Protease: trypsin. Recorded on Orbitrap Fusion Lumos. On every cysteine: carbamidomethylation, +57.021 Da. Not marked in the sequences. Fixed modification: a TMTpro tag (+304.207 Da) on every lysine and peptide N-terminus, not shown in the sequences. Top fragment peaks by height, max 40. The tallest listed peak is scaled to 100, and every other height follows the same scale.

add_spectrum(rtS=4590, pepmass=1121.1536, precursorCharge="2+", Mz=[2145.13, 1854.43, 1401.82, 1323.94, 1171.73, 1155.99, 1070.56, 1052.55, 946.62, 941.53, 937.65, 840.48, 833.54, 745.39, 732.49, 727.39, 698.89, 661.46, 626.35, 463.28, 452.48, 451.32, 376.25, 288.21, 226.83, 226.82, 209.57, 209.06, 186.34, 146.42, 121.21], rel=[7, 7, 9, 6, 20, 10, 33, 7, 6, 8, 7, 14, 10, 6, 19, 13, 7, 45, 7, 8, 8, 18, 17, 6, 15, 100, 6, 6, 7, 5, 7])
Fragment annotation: 376.25 (b1); 451.32 (y1); 463.28 (b2); 626.35 (b3); 661.46 (y3); 727.39 (b4); 732.49 (y4); 833.54 (y5); 840.48 (b5); 941.53 (b6); 946.62 (y6); 1052.55 (b7-H2O); 1070.56 (b7); 1171.73 (y8); 1401.82 (y10)
Putative peptide: ASYTLTEPQLTAPLK [high]
Molecular formula: C90[13C]14H171N19[15N]4O30
Theoretical neutral mass: 2240.2913 Da
Mass error: +0.6 ppm
Intensity explained: 53%
Backbone bonds with an ion: 12 of 14
Order not shown by the fragments: P8-Q9, P13-L14